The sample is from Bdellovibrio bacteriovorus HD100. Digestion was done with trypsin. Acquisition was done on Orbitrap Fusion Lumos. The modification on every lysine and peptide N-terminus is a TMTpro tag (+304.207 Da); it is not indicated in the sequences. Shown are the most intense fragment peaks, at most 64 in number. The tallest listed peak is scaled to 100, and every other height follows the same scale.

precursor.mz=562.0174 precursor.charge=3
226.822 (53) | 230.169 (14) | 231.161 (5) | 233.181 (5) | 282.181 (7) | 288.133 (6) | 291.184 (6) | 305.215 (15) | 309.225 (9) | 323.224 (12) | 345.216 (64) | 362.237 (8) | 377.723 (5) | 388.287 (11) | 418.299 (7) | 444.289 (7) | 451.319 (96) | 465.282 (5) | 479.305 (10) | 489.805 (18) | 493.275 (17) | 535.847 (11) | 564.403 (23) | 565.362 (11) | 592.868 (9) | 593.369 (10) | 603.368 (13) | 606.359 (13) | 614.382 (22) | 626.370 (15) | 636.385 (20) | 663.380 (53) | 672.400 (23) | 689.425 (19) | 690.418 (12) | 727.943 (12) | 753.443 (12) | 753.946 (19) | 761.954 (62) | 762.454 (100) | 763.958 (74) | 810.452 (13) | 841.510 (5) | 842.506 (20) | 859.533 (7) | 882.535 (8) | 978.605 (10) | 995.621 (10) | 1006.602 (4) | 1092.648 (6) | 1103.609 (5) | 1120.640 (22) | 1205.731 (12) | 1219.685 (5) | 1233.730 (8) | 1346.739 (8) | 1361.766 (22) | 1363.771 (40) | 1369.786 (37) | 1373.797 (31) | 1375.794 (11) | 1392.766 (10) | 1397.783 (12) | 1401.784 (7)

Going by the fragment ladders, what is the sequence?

From precursor m/z 562.0174 and charge 3+, the neutral mass comes to 1683.030 Da.

In the y series, reading runs from the C-terminus and begins at water plus a proton (19.018):
y1 451.319: +432.301 = K(+304.21)
y2 564.403: +113.084 = L/I
y(n) 882.535: +318.132 = a gap of unknown composition
y(n) 995.621: +113.086 = L/I
Interval from the last y ion to the full peptide (MH+): 688.42 = a gap of unknown composition

We read the b series from the N-terminus, starting from a proton (1.007):
b(n) 689.425: +688.418 = a gap of unknown composition
b(n) 859.533: +170.108 = a gap (could be A + V, or G + L/I, in either order)
b(n) 1006.602: +147.069 = F
b(n) 1120.640: +114.038 = N
b(n) 1233.730: +113.090 = L/I
From the last b ion to the whole peptide (MH+ - H2O): 432.30 = K(+304.21)

From b 859.533, y 882.535 and the neutral mass: 57.02 = G

That gives {688.418}LGFNLK; these steps do not settle the rest. Each L may be isoleucine.

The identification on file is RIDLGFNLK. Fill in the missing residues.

- [+304.2071]-RID: calculated 688.419, observed 688.418
Total: 1683.033 Da calculated, 1683.030 Da from the precursor.

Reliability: 0.99
Assignments: 231.161: b1^2+, 305.215: cleaved tag, 345.216: b3^2+, 451.319: y1, 489.805: y6-NH3^2+, 564.403: y2, 603.368: y8-H2O^2+, 672.400: b3-NH3, 689.425: b3, 842.506: b5-NH3, 859.533: b5, 882.535: y5, 978.605: a6, 995.621: y6, 1006.602: b6, 1092.648: a7, 1103.609: b7-NH3, 1120.640: b7, 1205.731: y8-H2O, 1233.730: b8